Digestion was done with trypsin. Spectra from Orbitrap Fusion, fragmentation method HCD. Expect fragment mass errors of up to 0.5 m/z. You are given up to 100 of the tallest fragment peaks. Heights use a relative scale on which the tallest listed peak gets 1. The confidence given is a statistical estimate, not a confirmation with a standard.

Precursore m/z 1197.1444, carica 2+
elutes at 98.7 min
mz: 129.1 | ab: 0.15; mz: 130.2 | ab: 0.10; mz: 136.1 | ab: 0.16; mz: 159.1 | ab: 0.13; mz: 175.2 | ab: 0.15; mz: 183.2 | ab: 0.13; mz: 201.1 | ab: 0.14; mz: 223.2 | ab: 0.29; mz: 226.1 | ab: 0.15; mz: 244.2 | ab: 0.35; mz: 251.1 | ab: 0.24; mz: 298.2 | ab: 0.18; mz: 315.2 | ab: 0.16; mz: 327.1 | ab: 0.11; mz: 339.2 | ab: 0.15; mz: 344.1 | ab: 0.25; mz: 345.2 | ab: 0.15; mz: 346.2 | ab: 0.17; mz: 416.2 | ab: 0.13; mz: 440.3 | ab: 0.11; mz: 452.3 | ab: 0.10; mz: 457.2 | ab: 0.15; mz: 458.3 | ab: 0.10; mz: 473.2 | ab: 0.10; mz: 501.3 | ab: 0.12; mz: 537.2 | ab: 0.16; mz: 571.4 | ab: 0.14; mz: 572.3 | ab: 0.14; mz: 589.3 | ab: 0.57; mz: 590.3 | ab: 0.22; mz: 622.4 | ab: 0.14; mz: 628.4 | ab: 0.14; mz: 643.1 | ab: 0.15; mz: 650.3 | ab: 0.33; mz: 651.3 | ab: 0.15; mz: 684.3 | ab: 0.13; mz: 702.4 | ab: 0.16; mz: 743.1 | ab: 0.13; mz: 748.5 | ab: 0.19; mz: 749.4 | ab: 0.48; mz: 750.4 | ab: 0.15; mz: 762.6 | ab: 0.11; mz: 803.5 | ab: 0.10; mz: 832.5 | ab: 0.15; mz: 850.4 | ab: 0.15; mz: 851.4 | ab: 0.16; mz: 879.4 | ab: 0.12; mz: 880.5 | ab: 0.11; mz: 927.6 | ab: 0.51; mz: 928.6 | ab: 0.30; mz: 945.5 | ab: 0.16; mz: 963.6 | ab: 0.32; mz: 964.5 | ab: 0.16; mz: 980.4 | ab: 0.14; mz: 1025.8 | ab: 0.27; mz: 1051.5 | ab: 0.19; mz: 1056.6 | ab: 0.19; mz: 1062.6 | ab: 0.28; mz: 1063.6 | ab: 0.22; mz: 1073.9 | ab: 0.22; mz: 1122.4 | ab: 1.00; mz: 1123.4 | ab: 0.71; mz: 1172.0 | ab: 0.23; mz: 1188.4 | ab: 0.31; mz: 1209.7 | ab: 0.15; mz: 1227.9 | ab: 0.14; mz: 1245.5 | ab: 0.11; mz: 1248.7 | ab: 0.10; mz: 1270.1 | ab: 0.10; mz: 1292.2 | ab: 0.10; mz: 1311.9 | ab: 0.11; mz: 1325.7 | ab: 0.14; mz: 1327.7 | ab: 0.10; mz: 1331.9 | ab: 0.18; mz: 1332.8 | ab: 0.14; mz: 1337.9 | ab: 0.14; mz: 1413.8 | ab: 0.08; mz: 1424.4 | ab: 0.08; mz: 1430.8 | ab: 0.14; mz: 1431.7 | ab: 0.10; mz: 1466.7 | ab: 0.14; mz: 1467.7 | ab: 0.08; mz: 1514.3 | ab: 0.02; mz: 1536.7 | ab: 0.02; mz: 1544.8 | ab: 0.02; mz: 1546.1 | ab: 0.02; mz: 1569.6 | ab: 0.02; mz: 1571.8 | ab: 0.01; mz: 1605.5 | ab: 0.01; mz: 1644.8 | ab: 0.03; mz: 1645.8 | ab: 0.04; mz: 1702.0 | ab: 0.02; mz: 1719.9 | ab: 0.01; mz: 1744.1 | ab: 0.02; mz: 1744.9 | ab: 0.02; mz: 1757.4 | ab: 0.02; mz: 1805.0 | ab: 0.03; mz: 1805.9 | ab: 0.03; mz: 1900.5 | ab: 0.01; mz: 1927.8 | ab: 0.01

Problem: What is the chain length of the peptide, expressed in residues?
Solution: 22 amino acid residues.

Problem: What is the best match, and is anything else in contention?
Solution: HIGNDIVTIVFQEPGALPFTPK
ID confidence: very strong, 99%

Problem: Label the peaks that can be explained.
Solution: 244.2 y2; 345.2 y3; 589.3 y5; 702.4 y6; 927.6 y9; 1056.6 y10; 1430.8 y13; 1644.8 y15; 1744.1 y16; 251.1 b2; 537.2 b5; 650.3 b6; 749.4 b7; 850.4 b8; 963.6 b9; 1062.6 b10; 1209.7 b11; 1466.7 b13; 1805.0 b17; 129.1 y1-H2O; 226.1 y2-H2O; 327.1 y3-H2O; 571.4 y5-H2O; 572.3 y5-NH3; 945.5 b9-H2O; 223.2 a2; 1188.4 prec-H2O 2+; 590.3 y5 iso1; 651.3 b6 iso1; 750.4 b7 iso1; 928.6 y9 iso1; 964.5 b9 iso1; 1063.6 b10 iso1; 1431.7 y13 iso1; 1467.7 b13 iso1; 1744.9 y16 iso1; 1805.9 b17 iso1

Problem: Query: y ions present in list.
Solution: y2, y3, y5, y6, y9, y10, y13, y15 and y16.